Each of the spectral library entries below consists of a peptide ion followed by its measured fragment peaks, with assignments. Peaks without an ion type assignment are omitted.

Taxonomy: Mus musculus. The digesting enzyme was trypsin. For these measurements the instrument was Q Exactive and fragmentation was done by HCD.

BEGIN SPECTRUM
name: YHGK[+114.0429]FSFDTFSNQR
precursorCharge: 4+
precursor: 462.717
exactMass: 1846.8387
# mass,RA,label
136.075,29.7,immonium Y
158.092,3.7,y1-NH3
175.118,19.9,y1
189.086,2.2,int(DT-CO)
199.071,1.8,int(DT-H2O)
202.082,2.9,int(SN)
207.112,17.1,int(FS-CO)
217.081,8.1,int(DT)
221.128,3.6,int(TF-CO)
235.107,11.1,int(FS)
249.123,2.3,int(TF)
252.628,2.9,y4++
263.102,4.3,int(FD)
273.133,8.6,a2
301.129,38.1,b2
303.178,16.8,y2
350.135,3.7,int(SFD)
400.194,8.4,y3-NH3
417.218,32.1,y3
482.723,2.6,b7-NH3++
486.240,6.8,y4-H2O
487.226,15.3,y4-NH3
504.251,100.0,y4
548.744,6.5,b8++
600.279,2.8,b4
634.302,7.6,y5-NH3
651.319,20.1,y5
734.356,2.8,y6-H2O
834.379,2.8,b6
981.440,2.7,b7
END SPECTRUM
ID confidence: 0.99

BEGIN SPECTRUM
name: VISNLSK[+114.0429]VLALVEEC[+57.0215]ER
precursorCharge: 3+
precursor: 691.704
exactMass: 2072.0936
# mass,RA,label
175.119,19.1,y1
185.164,100.0,a2
201.122,13.7,int(IS)
202.082,10.3,int(SN)
213.160,20.3,b2
593.233,39.2,y4
722.273,90.7,y5
821.343,64.9,y6
934.426,35.3,y7
1005.468,61.1,y8
1118.549,41.7,y9
1217.608,14.3,y10
END SPECTRUM
ID confidence: 0.99

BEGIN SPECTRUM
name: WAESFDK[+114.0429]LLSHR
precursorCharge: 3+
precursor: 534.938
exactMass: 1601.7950
# mass,RA,label
120.081,53.1,immonium F
159.091,100.0,immonium W
173.092,6.1,int(AE-CO)
175.118,42.9,y1
199.072,4.0,int(ES-H2O)
199.180,15.9,int(LL-CO)
201.086,9.9,int(AE)
217.082,19.8,int(ES)
227.175,4.6,int(LL)
230.129,22.1,a2
258.123,6.4,b2
312.178,18.0,y2
399.209,72.6,y3
434.263,5.5,y6++
491.774,11.8,y7++
512.293,54.9,y4
565.307,6.5,y8++
608.825,26.4,y9++
625.377,34.6,y5
664.339,5.7,y10-H2O++
664.840,7.0,y10-H2O++ isotope
673.345,29.8,y10++
708.864,32.7,y11++
982.542,5.6,y7
END SPECTRUM
ID confidence: 0.99

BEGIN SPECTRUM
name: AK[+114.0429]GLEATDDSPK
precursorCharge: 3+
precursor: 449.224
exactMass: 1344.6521
# mass,RA,label
102.055,65.4,immonium E
129.102,78.1,y1-H2O
130.086,26.9,y1-NH3
143.118,38.0,int(GL-CO)
145.097,8.1,int(AT-CO)
147.113,38.9,y1
155.081,9.1,int(AT-H2O)
171.113,21.7,int(GL)
173.092,8.9,int(AT)
217.081,6.8,int(TD)
226.155,17.2,y2-H2O
244.165,100.0,y2
300.165,6.6,int(K[+114.0429]G)
314.182,19.8,b2
331.197,47.3,y3
331.653,19.7,y6++
371.201,10.5,b3
413.251,10.1,int(K[+114.0429]GL)
428.212,10.1,y4-H2O
443.221,20.9,precursor-H2O+++
446.226,60.2,y4
484.288,34.1,b4
542.291,6.4,int(K[+114.0429]GLE)
561.252,95.2,y5
595.318,6.0,b5-H2O
613.330,44.0,b5
662.297,91.0,y6
684.373,15.6,b6
715.321,30.9,y7-H2O
733.334,58.1,y7
844.363,20.1,y8-H2O
862.373,18.8,y8
END SPECTRUM
ID confidence: 0.99

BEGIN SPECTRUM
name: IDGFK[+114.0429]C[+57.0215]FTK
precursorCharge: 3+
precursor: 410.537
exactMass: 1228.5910
# mass,RA,label
86.097,100.0,immonium L/I
88.040,2.4,immonium D
120.081,31.5,immonium F
129.102,14.1,y1-H2O
130.086,7.9,y1-NH3
145.061,2.6,int(DG-CO)
147.113,16.6,y1
173.055,1.5,int(DG)
177.102,13.0,int(GF-CO)
201.123,9.0,a2
205.097,2.5,int(GF)
229.118,5.8,b2
230.150,3.0,y2-H2O
248.160,12.9,y2
280.111,1.2,int(C[+57.0215]F-CO)
308.105,1.1,int(C[+57.0215]F)
390.214,2.6,int(FK[+114.0429])
395.228,6.2,y3
399.201,1.5,y5++
447.233,3.0,int(GFK[+114.0429])
472.736,10.5,y6++
492.734,2.4,y7-NH3++
501.244,3.5,y7++
537.245,1.4,y4-H2O
550.247,1.2,y8-NH3++
555.259,19.6,y4
558.761,3.1,y8++
797.397,10.7,y5
END SPECTRUM
ID confidence: 0.99